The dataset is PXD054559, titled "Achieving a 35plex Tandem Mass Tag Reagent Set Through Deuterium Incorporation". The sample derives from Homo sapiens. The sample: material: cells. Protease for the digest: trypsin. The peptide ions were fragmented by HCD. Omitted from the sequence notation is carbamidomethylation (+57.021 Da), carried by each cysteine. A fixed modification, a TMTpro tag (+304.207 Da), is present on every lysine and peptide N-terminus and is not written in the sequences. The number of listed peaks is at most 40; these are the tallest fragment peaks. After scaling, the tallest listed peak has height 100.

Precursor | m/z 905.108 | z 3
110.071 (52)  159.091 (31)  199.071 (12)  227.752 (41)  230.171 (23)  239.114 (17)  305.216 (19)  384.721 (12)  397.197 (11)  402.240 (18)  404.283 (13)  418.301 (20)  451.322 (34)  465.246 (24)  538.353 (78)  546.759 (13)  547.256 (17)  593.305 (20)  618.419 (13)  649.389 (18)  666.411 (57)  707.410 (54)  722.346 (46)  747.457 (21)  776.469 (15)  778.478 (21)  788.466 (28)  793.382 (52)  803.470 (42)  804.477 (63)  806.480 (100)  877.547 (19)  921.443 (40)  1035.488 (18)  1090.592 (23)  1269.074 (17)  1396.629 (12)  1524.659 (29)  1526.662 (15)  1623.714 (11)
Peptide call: CQEAQNGSESEVWTHQSK
Match confidence: 0.99
Mods: only the fixed ones
Elemental formula: C101[13C]14H179N29[15N]4O40S
Calculated monoisotopic mass: 2712.3059 Da
Share of listed intensity explained: 54%
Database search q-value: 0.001
Species: Homo sapiens
Precursor neutral mass: 2712.302 Da
Order not shown by the fragments: G7-E11, W13-T14
Peak assignments:
110.071 (52)[immonium H]  159.091 (31)[immonium W]  199.071 (12)[?]  227.752 (41)[?]  230.171 (23)[?]  239.114 (17)[TH internal]  305.216 (19)[tag ion]  384.721 (12)[?]  397.197 (11)[?]  402.240 (18)[y4++]  404.283 (13)[?]  418.301 (20)[?]  451.322 (34)[y1]  465.246 (24)[b1]  538.353 (78)[y2]  546.759 (13)[?]  547.256 (17)[?]  593.305 (20)[b2]  618.419 (13)[?]  649.389 (18)[y3-NH3]  666.411 (57)[y3]  707.410 (54)[?]  722.346 (46)[b3]  747.457 (21)[?]  776.469 (15)[?]  778.478 (21)[?]  788.466 (28)[?]  793.382 (52)[b4]  803.470 (42)[y4]  804.477 (63)[?]  806.480 (100)[?]  877.547 (19)[?]  921.443 (40)[b5]  1035.488 (18)[b6]  1090.592 (23)[y6]  1269.074 (17)[?]  1396.629 (12)[?]  1524.659 (29)[b11]  1526.662 (15)[?]  1623.714 (11)[b12]